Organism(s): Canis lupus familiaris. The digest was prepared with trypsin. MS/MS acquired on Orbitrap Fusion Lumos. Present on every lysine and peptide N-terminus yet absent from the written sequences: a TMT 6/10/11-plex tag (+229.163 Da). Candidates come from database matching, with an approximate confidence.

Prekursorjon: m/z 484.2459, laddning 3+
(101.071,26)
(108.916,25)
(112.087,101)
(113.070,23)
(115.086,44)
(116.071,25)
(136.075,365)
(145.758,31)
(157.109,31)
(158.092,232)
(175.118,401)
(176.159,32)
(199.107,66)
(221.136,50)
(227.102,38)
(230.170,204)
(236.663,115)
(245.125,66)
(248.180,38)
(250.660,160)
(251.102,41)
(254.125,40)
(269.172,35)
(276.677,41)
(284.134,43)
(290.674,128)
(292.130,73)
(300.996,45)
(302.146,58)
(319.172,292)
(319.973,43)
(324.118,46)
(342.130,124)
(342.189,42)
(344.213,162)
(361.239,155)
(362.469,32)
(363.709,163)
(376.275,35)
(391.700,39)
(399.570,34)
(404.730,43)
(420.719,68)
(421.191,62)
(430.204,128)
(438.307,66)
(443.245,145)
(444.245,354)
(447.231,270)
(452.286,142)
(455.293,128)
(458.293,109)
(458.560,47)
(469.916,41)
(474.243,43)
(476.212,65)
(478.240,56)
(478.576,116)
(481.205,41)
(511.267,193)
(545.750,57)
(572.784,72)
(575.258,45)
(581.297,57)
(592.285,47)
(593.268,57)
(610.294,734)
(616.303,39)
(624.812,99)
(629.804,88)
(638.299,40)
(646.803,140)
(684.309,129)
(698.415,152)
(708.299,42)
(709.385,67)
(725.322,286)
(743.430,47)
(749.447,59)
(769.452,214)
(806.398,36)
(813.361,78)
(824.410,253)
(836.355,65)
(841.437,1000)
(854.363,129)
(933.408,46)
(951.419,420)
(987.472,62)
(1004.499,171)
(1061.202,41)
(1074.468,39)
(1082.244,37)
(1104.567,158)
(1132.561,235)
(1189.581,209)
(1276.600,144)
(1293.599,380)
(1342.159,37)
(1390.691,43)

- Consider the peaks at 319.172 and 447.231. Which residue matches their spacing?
  The spacing of 128.059 matches glutamine (Q), whose residue mass is 128.059.

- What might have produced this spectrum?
  NRPEDYQGSR [high]

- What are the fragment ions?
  {"841.437": "b5", "610.294": "y5", "951.419": "y8", "175.118": "y1", "136.075": "immonium Y", "319.172": "y3", "725.322": "y6", "447.231": "y4", "824.410": "b5-NH3", "1132.561": "b7", "158.092": "y1-NH3", "1189.581": "b8", "230.170": "whole tag", "1004.499": "b6", "363.709": "b4²⁺", "344.213": "b1", "250.660": "b2²⁺", "1104.567": "a7", "1276.600": "b9", "854.363": "y7", "430.204": "y4-NH3", "290.674": "b3-NH3²⁺", "342.130": "int(PED)", "112.087": "immonium R-NH3", "629.804": "b9-H2O²⁺", "292.130": "int(YQ)", "709.385": "b4-NH3", "199.107": "int(PE-CO)", "245.125": "y2-NH3", "476.212": "y8²⁺", "836.355": "y7-H2O", "987.472": "b6-NH3", "302.146": "y3-NH3", "545.750": "y9-NH3²⁺", "593.268": "y5-NH3", "478.240": "precursor-H2O³⁺", "592.285": "y5-H2O", "933.408": "y8-H2O", "324.118": "int(PED-H2O)", "708.299": "y6-NH3", "227.102": "int(PE)", "157.109": "y1-H2O", "101.071": "immonium Q"}

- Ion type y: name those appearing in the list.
  y1, y3, y4, y5, y6, y7 and y8.

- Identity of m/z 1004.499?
  m/z 1004.499, ion b6, the first 6 residues (NRPEDY), charge 1+.

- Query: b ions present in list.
  b1, b2, b4, b5, b6, b7, b8 and b9.

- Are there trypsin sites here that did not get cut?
  Missed sites: 0.